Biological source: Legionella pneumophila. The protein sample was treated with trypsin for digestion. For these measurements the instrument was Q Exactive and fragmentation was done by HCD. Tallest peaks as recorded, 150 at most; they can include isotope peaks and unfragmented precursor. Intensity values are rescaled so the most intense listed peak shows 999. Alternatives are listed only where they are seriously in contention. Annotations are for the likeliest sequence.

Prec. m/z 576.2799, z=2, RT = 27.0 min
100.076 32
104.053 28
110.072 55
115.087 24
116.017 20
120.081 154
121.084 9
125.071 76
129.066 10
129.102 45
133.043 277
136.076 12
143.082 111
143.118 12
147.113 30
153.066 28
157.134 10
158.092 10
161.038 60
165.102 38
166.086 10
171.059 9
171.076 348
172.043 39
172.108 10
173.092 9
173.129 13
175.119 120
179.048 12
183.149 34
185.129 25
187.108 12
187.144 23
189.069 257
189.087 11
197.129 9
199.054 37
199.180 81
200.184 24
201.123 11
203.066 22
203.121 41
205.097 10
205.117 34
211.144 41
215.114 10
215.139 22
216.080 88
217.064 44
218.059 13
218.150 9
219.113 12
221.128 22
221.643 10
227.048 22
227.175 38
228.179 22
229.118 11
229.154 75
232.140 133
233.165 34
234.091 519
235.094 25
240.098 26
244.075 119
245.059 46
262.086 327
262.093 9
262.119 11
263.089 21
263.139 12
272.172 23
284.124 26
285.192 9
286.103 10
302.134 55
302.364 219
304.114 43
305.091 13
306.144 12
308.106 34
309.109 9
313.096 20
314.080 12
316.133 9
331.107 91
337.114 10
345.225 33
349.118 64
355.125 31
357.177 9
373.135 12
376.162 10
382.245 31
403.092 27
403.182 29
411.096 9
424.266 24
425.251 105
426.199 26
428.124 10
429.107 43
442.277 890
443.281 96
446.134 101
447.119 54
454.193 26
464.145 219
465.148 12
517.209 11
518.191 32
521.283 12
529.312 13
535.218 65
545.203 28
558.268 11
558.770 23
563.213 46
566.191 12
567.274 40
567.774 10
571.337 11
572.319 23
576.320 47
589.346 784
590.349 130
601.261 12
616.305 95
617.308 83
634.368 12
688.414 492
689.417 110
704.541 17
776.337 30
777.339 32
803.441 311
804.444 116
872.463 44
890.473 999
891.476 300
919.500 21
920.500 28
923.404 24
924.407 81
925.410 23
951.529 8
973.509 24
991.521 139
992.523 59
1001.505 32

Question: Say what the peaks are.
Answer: y1 +R = 175.119 | y2 +G = 232.140 | y3 +I = 345.225 | y4 +P = 442.277 | y5 +F = 589.346 | y6 +V = 688.414 | y7 +D = 803.441 | y8 +S = 890.473 | y9 +T = 991.521 | b2 +C[Carbamidomethyl]T = 262.086 | b3 +S = 349.118 | b4 +D = 464.145 | b5 +V = 563.213 | y1-NH3 = 158.092 | y2-NH3 = 215.114 | y4-H2O = 424.266 | y4-NH3 = 425.251 | y5-NH3 = 572.319 | y8-H2O = 872.463 | y9-H2O = 973.509 | b2-H2O = 244.075 | b3-H2O = 331.107 | b4-H2O = 446.134 | b5-H2O = 545.203 | a1 = 133.043 | a2 = 234.091 | a5 = 535.218 | p-H2O²⁺ = 567.274 | internal TS-H2O = 171.076 | internal PI-CO = 183.149 | internal TS = 189.087 | internal SD = 203.066 | internal PI = 211.144 | internal SDV-H2O = 284.124 | internal TSD-H2O = 286.103 | internal SDV = 302.134 | internal TSD = 304.114 | internal TSDV = 403.182 | imm F = 120.081 | imm F+i = 121.084 | a2+i = 235.094 | b2+i = 263.089 | y4+i = 443.281 | b4+i = 465.148 | p-H2O²⁺+i = 567.774 | y5+i = 590.349 | y6+i = 689.417 | y7+i = 804.444 | y8+i = 891.476 | y9+i = 992.523

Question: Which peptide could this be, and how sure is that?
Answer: C[Carbamidomethyl]TSDVFPIGR (0.99)